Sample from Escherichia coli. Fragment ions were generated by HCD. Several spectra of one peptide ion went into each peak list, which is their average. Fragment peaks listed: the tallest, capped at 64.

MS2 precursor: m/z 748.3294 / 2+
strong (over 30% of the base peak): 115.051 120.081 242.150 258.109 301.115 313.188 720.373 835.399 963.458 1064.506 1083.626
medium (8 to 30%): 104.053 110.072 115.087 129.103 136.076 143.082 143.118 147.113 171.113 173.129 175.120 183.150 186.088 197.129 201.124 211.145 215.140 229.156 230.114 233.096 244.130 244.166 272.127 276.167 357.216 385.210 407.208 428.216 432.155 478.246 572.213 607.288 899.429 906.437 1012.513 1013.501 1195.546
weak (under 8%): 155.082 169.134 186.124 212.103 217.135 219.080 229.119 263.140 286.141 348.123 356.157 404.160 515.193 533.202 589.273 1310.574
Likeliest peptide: (carb)-AADMTGADIEAMTR, almost certain, 99%
PTMs: carbamylation on the N-terminus
Formula: C58H98N18O24S2
Calculated mass: 1494.6443 Da
Intensity explained: 55%
Bond coverage: 13 of 13
Protein: Large ribosomal subunit protein uL11 (rplK, P0A7J7)
Residues: 114-127
Order not fixed by the main ion series: none
Peaks accounted for: 104.053 is imm. M, 115.051 is b1, 175.120 is y1, 186.088 is b2, 201.124 is int(DI-CO), 212.103 is int(TGA-H2O), 229.119 is int(DI), 230.114 is int(TGA), 233.096 is int(MT), 276.167 is y2, 301.115 is b3, 348.123 is int(DMT), 404.160 is a4, 407.208 is y3, 432.155 is b4, 478.246 is y4, 515.193 is b5-H2O, 533.202 is b5, 572.213 is b6-H2O, 589.273 is y5-H2O, 607.288 is y5, 720.373 is y6, 835.399 is y7, 906.437 is y8, 963.458 is y9, 1064.506 is y10, 1195.546 is y11, 1310.574 is y12